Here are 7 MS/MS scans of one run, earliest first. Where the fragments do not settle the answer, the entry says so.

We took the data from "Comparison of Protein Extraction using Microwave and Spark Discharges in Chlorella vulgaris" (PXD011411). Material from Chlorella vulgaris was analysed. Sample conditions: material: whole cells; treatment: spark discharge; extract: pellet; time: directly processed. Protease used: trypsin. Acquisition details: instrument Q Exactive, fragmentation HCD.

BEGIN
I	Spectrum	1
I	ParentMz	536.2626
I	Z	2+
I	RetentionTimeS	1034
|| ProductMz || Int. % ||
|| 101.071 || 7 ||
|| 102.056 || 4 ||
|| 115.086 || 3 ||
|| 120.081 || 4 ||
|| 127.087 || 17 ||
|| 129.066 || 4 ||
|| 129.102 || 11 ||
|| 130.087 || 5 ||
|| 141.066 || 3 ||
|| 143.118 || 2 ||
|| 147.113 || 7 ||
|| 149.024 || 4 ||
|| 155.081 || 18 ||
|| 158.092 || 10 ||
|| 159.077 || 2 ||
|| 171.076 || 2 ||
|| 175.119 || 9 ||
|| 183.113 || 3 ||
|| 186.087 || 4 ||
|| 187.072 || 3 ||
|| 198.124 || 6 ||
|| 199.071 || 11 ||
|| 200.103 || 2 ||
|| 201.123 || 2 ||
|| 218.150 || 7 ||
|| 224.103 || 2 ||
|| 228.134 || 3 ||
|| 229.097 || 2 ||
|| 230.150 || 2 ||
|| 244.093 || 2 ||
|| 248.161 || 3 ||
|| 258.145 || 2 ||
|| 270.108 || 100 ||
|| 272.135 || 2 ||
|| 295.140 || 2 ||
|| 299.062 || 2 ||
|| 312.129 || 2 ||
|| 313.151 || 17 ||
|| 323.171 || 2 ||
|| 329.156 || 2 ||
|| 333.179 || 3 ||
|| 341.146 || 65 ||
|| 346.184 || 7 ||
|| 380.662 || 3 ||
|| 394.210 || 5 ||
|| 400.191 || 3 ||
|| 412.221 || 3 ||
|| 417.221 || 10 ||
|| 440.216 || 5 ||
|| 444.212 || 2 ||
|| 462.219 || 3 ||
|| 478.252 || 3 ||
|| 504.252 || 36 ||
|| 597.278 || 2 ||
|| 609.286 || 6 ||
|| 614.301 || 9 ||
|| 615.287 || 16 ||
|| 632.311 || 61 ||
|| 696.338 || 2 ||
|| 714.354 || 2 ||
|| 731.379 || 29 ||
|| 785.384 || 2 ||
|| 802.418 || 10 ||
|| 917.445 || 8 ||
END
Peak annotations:
  175.119 y1
  346.184 y3
  417.221 y4
  504.252 y5
  632.311 y6
  731.379 y7
  802.418 y8
  917.445 y9
  155.081 b2
  270.108 b3
  341.146 b4
  440.216 b5
  158.092 y1-17
  272.135 y2-17
  329.156 y3-17
  400.191 y4-17
  614.301 y6-18
  615.287 y6-17
  714.354 y7-17
  785.384 y8-17
  127.087 a2
  313.151 a4
  412.221 a5
  129.066 internal-AG
  141.066 internal-SA-18
  159.077 internal-SA
  187.072 internal-DA
  228.134 internal-VQ
  244.093 internal-GDA
  101.071 imm Q
Best candidate: (+26.02)-AGDAVQSAGNR (probable)
Bonds covered: 8 of 10 | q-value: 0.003 | Observed mass: 1070.511 Da

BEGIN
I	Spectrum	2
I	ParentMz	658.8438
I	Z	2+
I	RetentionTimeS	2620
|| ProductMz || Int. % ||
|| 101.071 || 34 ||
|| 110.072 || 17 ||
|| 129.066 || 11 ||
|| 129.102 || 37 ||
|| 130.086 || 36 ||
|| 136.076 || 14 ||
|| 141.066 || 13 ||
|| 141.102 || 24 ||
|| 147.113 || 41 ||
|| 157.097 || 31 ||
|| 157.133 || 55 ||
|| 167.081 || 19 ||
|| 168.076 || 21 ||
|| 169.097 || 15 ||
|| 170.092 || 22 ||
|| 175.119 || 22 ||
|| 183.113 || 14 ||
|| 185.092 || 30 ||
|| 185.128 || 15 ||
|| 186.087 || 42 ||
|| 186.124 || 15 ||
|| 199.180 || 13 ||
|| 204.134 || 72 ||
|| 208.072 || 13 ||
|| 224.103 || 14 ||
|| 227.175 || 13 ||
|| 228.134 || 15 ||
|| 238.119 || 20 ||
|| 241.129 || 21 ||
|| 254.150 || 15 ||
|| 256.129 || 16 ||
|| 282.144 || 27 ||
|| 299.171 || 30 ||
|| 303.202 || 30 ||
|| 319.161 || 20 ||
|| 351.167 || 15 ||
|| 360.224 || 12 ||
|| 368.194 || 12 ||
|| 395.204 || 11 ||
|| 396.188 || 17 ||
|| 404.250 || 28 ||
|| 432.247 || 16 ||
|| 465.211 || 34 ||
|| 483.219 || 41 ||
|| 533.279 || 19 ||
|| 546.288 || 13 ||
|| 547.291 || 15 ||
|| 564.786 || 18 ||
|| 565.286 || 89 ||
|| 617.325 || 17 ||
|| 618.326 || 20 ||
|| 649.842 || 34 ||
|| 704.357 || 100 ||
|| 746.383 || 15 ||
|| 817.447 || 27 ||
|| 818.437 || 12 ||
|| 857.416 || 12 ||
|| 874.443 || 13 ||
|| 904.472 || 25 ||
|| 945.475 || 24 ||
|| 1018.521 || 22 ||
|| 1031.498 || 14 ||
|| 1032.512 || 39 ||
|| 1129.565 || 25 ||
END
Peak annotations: -
Best candidate: not identified
Observed mass: 1315.673 Da

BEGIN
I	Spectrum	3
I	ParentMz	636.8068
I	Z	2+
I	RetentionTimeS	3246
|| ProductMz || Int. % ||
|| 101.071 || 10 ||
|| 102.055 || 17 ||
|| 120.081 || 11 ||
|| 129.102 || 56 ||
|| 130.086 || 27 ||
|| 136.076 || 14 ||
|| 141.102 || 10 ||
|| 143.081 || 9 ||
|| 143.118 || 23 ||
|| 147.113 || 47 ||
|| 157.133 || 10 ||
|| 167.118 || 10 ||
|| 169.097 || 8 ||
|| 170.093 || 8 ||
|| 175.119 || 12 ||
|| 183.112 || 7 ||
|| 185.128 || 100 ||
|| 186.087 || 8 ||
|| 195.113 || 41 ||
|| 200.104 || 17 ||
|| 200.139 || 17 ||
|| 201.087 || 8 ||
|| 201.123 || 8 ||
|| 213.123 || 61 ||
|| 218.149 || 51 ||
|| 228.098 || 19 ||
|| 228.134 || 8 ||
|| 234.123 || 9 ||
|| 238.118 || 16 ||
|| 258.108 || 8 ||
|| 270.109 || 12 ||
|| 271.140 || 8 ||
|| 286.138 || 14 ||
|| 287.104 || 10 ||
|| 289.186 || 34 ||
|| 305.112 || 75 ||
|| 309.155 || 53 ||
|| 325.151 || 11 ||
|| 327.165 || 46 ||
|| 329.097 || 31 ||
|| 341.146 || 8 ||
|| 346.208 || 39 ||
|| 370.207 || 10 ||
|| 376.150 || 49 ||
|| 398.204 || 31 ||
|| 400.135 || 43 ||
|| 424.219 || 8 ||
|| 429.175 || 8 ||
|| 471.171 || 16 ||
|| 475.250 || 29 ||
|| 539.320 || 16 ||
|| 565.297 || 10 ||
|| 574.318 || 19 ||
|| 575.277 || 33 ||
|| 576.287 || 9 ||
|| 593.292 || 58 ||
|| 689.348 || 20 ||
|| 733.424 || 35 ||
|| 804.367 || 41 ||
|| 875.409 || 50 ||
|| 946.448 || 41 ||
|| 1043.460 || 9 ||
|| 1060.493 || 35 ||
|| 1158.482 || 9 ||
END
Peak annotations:
  147.113 y1
  218.149 y2
  289.186 y3
  346.208 y4
  475.250 y5
  574.318 y6
  689.348 y7
  804.367 y8
  875.409 y9
  946.448 y10
  1060.493 y11
  213.123 b2
  327.165 b3
  398.204 b4
  129.102 y1-18
  130.086 y1-17
  200.139 y2-18
  201.123 y2-17
  1043.460 y11-17
  195.113 b2-18
  309.155 b3-18
  185.128 a2
  370.207 a4
  143.081 internal-AA
  186.087 internal-NA
  200.104 internal-GAA
  258.108 internal-AAD
  286.138 internal-VEG
  102.055 imm E
Best candidate: (+26.02)-VSNAADDVEGAAK (probable)
Bonds covered: 11 of 12 | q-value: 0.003 | Observed mass: 1271.599 Da

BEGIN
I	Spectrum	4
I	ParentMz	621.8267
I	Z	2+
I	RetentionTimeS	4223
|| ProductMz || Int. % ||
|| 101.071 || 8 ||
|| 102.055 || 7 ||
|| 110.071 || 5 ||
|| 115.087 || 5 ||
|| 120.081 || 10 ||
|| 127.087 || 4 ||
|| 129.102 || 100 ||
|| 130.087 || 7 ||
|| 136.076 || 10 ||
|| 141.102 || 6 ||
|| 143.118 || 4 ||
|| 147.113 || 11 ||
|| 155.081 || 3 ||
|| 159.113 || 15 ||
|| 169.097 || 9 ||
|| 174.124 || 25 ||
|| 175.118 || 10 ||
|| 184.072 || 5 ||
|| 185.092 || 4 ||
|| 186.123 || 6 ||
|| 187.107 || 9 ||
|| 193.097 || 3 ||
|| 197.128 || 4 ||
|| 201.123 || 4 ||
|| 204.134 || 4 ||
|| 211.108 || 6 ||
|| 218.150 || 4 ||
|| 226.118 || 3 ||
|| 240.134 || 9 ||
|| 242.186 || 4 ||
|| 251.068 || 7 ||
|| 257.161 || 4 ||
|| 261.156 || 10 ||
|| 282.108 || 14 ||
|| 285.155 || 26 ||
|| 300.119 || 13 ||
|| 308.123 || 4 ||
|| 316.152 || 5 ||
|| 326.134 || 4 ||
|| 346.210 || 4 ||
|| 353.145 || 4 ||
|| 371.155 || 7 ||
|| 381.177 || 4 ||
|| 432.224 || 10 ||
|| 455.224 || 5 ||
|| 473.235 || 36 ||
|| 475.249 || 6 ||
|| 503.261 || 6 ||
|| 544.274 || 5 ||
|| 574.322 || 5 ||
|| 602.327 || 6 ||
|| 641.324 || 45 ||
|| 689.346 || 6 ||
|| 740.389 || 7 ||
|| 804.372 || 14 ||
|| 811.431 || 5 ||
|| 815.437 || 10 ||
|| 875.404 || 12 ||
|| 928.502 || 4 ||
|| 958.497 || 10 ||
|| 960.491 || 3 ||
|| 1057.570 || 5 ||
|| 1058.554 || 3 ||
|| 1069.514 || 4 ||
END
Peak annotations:
  147.113 y1
  204.134 y2
  261.156 y3
  473.235 y5
  544.274 y6
  641.324 y7
  740.389 y8
  811.431 y9
  958.497 y10
  285.155 b2
  432.224 b3
  503.261 b4
  602.327 b5
  130.087 y1-17
  186.123 y2-18
  187.107 y2-17
  455.224 y5-18
  129.102 a1
  257.161 a2
  141.102 internal-PA-28
  169.097 internal-PA
  197.128 internal-VP
  381.177 internal-PAPD
  101.071 imm Q
  120.081 imm F
Best candidate: (+57.02)-VQFAVPAPDGGK (likely)
Observed mass: 1241.639 Da

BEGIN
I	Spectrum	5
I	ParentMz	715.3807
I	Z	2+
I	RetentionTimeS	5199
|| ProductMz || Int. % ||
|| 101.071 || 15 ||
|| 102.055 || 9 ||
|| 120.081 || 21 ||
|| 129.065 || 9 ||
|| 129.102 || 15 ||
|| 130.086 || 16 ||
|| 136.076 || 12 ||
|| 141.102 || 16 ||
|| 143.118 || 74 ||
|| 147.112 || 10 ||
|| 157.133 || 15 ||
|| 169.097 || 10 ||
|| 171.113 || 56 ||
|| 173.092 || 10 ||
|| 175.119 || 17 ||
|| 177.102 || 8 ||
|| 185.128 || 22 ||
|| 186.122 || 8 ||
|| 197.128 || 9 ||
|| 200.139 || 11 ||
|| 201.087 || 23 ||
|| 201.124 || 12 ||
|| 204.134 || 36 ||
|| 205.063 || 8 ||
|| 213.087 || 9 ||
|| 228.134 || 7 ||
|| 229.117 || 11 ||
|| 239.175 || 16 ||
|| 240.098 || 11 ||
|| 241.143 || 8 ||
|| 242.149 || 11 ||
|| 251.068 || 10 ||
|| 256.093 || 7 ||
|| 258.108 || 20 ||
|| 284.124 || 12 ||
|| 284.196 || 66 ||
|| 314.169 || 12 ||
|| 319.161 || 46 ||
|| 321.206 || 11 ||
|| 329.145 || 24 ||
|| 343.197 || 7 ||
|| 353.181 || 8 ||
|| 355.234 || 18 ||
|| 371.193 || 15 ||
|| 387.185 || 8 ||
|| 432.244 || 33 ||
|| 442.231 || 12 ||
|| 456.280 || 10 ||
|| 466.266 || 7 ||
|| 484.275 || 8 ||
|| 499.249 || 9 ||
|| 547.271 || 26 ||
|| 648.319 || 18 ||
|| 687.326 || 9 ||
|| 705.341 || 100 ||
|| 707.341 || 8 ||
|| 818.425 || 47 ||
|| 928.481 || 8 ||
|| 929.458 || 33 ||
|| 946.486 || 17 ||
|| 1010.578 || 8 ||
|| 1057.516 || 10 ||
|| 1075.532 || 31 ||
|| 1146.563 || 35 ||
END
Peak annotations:
  147.112 y1
  319.161 y2
  432.244 y3
  547.271 y4
  648.319 y5
  705.341 y6
  818.425 y7
  946.486 y8
  1075.532 y9
  1146.563 y10
  171.113 b2
  284.196 b3
  355.234 b4
  484.275 b5
  129.102 y1-18
  130.086 y1-17
  687.326 y6-18
  928.481 y8-18
  929.458 y8-17
  1057.516 y9-18
  466.266 b5-18
  143.118 a2
  456.280 a5
  157.133 internal-IA-28
  173.092 internal-AE-28
  185.128 internal-IA
  201.087 internal-AE
  201.124 internal-DL-28
  229.117 internal-DL
  240.098 internal-EQ-18
  242.149 internal-QL
  258.108 internal-EQ
  314.169 internal-IAE
  329.145 internal-AEQ
  353.181 internal-EQL-18
  371.193 internal-EQL
  387.185 internal-LGTD
  442.231 internal-IAEQ
  101.071 imm Q
  102.055 imm E
Best candidate: GIIAEQLGTDLD(+57.02)K (likely)
Observed mass: 1428.747 Da

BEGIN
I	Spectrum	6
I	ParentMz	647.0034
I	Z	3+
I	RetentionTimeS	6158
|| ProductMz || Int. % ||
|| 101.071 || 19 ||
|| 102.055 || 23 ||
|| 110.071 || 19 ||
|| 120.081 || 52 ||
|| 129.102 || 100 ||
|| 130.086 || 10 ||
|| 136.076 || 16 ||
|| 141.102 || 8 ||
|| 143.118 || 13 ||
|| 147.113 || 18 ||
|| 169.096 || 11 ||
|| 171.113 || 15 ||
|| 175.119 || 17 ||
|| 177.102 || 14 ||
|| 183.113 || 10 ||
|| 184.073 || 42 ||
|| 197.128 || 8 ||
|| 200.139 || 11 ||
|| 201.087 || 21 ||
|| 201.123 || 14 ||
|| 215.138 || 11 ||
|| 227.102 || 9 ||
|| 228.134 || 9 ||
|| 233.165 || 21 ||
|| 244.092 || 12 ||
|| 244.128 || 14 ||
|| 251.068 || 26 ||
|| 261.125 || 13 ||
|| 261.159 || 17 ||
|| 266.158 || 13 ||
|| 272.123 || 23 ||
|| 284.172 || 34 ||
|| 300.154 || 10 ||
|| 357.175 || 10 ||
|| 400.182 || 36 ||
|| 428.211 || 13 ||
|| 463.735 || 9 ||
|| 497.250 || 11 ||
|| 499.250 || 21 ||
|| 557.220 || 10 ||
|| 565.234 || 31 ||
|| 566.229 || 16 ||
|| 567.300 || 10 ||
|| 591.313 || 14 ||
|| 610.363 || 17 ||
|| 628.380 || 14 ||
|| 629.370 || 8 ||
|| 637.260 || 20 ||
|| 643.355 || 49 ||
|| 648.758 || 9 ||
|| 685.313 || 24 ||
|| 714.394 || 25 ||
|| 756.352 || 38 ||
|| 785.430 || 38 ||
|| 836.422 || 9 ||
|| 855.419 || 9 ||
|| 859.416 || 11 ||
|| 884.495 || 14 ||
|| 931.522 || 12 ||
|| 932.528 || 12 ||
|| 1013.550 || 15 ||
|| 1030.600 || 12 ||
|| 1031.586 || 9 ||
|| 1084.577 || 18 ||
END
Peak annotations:
  147.113 y1
  284.172 y2
  643.355 y5
  714.394 y6
  785.430 y7
  884.495 y8
  1084.577 y10
  272.123 b2
  400.182 b3
  499.250 b4
  685.313 b6
  756.352 b7
  855.419 b8
  130.086 y1-17
  266.158 y2-18
  129.102 a1
  244.128 a2
  141.102 internal-AP-28
  143.118 internal-AV-28
  169.096 internal-AP
  171.113 internal-AV
  200.139 internal-QV-28
  201.087 internal-AE
  228.134 internal-QV
  244.092 internal-DQ
  261.125 internal-PY
  300.154 internal-VAE
  357.175 internal-QVE
  497.250 internal-PYVH
  101.071 imm Q
  102.055 imm E
  110.071 imm H
  136.076 imm Y
Best candidate: (+57.02)-VDQVEGAVAEVAAPYVHK (likely)
Observed mass: 1937.988 Da

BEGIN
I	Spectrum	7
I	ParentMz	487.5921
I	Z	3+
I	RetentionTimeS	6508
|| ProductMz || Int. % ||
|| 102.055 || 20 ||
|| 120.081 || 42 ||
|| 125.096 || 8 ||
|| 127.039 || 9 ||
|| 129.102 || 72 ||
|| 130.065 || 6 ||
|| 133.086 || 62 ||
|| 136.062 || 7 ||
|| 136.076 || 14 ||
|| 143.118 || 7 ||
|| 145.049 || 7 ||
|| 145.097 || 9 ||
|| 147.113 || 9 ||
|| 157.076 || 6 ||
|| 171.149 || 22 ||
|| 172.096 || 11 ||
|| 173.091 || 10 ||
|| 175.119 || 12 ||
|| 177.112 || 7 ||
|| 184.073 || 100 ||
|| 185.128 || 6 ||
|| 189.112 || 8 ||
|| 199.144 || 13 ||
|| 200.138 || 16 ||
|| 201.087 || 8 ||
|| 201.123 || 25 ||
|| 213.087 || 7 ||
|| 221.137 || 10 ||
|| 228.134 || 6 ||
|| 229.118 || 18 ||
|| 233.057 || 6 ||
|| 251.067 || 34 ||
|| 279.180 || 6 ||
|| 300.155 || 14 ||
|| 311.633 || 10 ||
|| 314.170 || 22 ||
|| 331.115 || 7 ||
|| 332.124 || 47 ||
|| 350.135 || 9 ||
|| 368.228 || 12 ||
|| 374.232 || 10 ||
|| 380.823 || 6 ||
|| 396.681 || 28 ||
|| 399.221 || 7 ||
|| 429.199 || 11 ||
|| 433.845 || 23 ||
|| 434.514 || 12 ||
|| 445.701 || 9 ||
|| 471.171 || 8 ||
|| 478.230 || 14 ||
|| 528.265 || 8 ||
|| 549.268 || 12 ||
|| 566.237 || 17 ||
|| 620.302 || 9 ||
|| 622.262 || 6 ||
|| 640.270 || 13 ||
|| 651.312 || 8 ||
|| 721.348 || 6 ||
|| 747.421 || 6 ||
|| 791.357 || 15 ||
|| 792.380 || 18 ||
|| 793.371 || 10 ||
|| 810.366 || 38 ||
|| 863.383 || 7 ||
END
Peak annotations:
  350.135 y2
  478.230 y3
  549.268 y4
  620.302 y5
  721.348 y6
  199.144 b2
  314.170 b3
  332.124 y2-18
  171.149 a2
  102.055 imm E
Best candidate: VVDLAEITAAKW(+15.99)E (possible)
Observed mass: 1459.754 Da